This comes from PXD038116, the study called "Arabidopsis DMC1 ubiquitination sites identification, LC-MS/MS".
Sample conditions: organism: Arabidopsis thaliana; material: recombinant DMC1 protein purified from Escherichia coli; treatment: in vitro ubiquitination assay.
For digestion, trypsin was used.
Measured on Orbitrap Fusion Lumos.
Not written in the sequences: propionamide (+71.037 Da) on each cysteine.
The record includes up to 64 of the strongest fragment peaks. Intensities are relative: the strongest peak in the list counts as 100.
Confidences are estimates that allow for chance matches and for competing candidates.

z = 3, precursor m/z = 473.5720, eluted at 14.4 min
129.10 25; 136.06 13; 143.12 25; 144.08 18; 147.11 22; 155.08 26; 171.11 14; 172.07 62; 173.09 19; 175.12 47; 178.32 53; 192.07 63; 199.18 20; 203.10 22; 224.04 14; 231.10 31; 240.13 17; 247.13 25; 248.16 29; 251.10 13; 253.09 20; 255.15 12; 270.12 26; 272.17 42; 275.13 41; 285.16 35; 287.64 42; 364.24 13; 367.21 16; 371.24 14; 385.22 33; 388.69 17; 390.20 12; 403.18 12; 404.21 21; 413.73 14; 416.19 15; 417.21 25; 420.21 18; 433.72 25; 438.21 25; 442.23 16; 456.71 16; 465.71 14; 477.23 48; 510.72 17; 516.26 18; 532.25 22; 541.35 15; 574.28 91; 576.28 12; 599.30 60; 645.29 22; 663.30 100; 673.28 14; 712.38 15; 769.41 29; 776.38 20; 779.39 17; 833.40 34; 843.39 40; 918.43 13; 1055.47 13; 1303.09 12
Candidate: ILHHETNPGCAR
Reliability: 99%
PTMs: only the fixed ones
Theoretical neutral mass: 1417.6885 Da
Error: +4.0 ppm
Backbone bonds with an ion: 5 of 11
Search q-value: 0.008
Observed mass: 1417.694 Da
Order not fixed by the main ion series: I1-H3, H4-N7, C10-A11
Fragment assignments:
175.12  y1
199.18  a2
287.64  y5++
364.24  b3
403.18  y3-NH3
420.21  y3
477.23  y4
574.28  y5
1055.47  y9